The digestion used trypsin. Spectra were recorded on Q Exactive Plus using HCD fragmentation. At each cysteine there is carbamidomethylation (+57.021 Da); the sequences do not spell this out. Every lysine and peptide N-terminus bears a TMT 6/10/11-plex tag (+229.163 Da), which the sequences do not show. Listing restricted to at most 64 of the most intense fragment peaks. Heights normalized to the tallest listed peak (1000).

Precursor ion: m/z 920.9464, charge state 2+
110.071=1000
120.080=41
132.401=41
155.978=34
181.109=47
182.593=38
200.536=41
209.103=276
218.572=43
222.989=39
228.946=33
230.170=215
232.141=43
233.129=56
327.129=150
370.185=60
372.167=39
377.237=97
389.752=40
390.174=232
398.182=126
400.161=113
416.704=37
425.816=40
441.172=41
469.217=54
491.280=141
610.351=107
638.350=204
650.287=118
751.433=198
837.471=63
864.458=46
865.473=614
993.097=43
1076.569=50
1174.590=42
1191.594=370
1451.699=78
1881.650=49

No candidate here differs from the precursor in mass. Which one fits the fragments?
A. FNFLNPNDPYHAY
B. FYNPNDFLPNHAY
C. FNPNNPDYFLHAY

Pick A, FNFLNPNDPYHAY.

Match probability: 99%
Fragment matches: 390.174 = y3, 650.287 = y5, 377.237 = b1, 491.280 = b2, 638.350 = b3, 751.433 = b4, 865.473 = b5, 1076.569 = b7, 1191.594 = b8, 1451.699 = b10, 372.167 = y3-H2O, 610.351 = a3, 181.109 = int. HA-CO, 209.103 = int. HA, 327.129 = int. PND, 398.182 = int. PYH, 441.172 = int. NPND, 469.217 = int. PYHA, 110.071 = imm. H, 120.080 = imm. F, 230.170 = intact tag